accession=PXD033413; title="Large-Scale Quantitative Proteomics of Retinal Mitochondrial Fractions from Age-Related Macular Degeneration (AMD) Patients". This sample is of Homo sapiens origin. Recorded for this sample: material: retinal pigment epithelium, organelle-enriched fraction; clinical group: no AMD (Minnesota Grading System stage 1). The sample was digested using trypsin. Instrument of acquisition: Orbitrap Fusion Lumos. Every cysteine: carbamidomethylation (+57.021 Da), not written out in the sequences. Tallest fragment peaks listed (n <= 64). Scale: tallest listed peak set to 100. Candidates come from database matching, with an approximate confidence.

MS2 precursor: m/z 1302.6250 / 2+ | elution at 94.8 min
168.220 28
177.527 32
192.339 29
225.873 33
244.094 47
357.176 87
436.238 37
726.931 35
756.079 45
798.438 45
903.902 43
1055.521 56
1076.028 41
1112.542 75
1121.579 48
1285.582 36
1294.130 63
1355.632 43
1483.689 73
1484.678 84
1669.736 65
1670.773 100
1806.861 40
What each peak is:
y9: 1055.521
y10 +G: 1112.542
y12 +EN: 1355.632
y13 +Q: 1483.689
b2 +DQ: 244.094
b3 +L: 357.176
b7: 798.438
b9 +HW: 1121.579
precursor-NH3++: 1294.130
Putative peptide: DQLVTQLHWQENGPTFSSTPYR
Conf.: 0.90
Modified residues: none | Chemical formula: C116H170N32O37 | Theoretical neutral mass: 2603.2405 Da | Error: -1.9 ppm | Matched intensity: 45% | Bonds covered: 7 of 21 | Taxon: Homo sapiens | Stretches of unproven order: D1-Q2, V4-L7, H8-W9, E11-N12, P14-R22